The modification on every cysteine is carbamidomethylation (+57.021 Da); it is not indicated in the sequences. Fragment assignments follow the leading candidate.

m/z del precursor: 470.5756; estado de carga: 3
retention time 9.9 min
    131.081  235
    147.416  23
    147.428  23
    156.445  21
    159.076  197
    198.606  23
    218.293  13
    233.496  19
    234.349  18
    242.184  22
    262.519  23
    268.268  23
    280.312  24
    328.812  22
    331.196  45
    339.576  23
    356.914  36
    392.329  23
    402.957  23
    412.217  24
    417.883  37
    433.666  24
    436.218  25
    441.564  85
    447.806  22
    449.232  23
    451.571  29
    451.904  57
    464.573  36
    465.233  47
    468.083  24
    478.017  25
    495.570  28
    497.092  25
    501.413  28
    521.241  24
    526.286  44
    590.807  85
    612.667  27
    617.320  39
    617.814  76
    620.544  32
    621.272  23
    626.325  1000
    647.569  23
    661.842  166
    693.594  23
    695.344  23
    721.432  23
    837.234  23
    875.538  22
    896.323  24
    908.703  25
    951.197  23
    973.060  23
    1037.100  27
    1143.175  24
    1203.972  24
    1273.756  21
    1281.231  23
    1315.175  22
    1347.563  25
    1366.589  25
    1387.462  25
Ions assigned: y3 +PSK at 331.196, y9++ at 526.286, y10++ +E at 590.807, y11++ +A at 626.325, y11+++ at 417.883, y12++ +A at 661.842, y12+++ at 441.564, b2 +SA at 159.076, y11-H2O++ at 617.320, y11-NH3++ at 617.814, a2 at 131.081, precursor-H2O+++ at 464.573, int(LK) at 242.184
Best hit: SAAENLKNNHPSK (0.90)
Molecular formula: C58H96N20O21 | Theoretical neutral mass: 1408.7059 Da | Bonds covered: 5 of 12

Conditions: Sample conditions: run type: standard. The spectra were recorded with HCD fragmentation. These are synthetic peptides, not a digest.